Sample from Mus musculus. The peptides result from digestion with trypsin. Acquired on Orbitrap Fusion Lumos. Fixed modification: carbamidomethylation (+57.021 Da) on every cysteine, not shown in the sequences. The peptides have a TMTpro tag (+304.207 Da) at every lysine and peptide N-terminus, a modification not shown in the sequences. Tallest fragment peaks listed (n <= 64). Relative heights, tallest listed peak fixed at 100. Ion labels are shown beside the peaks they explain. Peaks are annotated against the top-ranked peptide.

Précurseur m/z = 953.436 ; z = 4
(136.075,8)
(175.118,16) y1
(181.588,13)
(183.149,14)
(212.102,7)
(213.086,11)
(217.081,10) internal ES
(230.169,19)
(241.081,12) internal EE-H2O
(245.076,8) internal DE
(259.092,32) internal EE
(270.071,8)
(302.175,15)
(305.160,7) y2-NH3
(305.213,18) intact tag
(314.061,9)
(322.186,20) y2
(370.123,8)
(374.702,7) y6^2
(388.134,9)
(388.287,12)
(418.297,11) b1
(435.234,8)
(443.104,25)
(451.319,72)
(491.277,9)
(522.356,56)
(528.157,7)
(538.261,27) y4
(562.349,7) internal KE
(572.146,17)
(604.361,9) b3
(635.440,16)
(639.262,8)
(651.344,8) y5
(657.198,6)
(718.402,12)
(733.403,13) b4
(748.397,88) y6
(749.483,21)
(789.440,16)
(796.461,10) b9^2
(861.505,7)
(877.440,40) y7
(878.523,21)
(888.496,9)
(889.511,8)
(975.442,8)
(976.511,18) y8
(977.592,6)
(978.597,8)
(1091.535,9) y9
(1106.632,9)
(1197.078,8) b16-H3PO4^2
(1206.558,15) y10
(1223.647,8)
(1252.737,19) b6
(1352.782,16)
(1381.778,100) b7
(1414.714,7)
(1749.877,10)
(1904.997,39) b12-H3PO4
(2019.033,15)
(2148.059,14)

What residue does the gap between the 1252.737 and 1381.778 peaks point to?
Gap 129.041: glutamate (E), residue mass 129.043.

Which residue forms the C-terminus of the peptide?
Arginine, i.e. R.

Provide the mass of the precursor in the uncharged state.
M = (m/z − 1.00728) × 4 = 3809.715 Da.

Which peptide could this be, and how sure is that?
LGEESKEPLS(+79.97)DEDEEDNDDVEPISEFR - 99%

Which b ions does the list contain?
b1, b3, b4, b6, b7 and b9.

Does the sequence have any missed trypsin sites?
Yes; the enzyme missed 1, after K6.

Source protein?
Methylosome subunit pICln (Clns1a, Q923F1), residues 91 to 117.

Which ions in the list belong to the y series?
y1, y2, y4, y5, y6, y7, y8, y9 and y10.